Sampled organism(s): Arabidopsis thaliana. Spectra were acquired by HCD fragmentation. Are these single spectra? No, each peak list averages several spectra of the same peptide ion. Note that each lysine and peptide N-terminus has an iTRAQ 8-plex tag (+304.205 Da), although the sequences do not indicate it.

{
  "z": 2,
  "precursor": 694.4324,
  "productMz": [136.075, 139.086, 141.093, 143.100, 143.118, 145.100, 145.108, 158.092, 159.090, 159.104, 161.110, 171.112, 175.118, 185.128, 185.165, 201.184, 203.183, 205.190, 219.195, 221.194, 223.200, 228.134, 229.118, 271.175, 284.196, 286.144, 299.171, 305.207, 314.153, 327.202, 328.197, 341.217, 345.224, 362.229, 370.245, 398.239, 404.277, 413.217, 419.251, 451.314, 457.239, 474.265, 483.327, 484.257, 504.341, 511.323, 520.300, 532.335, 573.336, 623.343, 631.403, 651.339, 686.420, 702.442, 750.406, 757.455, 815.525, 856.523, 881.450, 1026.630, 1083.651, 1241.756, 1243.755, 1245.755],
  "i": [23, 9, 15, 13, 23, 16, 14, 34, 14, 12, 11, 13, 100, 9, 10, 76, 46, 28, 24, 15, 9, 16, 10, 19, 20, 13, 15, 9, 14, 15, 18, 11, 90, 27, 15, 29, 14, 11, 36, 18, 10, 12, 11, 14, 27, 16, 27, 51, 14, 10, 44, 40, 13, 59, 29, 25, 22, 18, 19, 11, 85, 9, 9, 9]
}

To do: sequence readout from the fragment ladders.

The 2+ precursor at m/z 694.4324 corresponds to a neutral mass of 1386.850 Da.

Start at 19.018 (water plus a proton) and follow the y series from the C-terminus:
y1 175.118: +156.100 = R
y3 345.224: +170.106 = a mass that would fit A + V, or G + L/I
y4 474.265: +129.041 = E
y5 573.336: +99.071 = V
y6 686.420: +113.084 = L/I
y7 757.455: +71.035 = A
y8 856.523: +99.068 = V
y10 1026.630: +170.107 = a mass that would fit A + V, or G + L/I
MH+ - last y ion: 361.23 = G with the terminal +304.21

Stepping through the b ions from the N-terminus, beginning from a proton (1.007):
b1 362.229: +361.222 = G with the terminal +304.21
b2 419.251: +57.022 = G
b3 532.335: +113.084 = L/I
b4 631.403: +99.068 = V
b5 702.442: +71.039 = A
b6 815.525: +113.083 = L/I

Sequence with mass gaps: GGLVALVE[170.106 Da]R. I and L are not distinguished.

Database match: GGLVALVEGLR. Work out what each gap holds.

170.106: GL, 170.106 by calculation
Its calculated mass is 1386.850 Da, and the precursor gives 1386.850.

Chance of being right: 99%
Annotation: 175.118 is y(1), 345.224 is y(3), 474.265 is y(4), 573.336 is y(5), 686.420 is y(6), 757.455 is y(7), 856.523 is y(8), 1026.630 is y(10), 362.229 is b(1), 419.251 is b(2), 532.335 is b(3), 631.403 is b(4), 702.442 is b(5), 815.525 is b(6), 158.092 is y(1)-NH3, 271.175 is y(2)-NH3, 328.197 is y(3)-NH3, 457.239 is y(4)-NH3, 504.341 is a(3), 143.118 is internal GL-CO, 171.112 is internal GL, 185.128 is internal AL, 229.118 is internal VE, 284.196 is internal LVA, 286.144 is internal VEG, 341.217 is internal GLVA, 305.207 is whole tag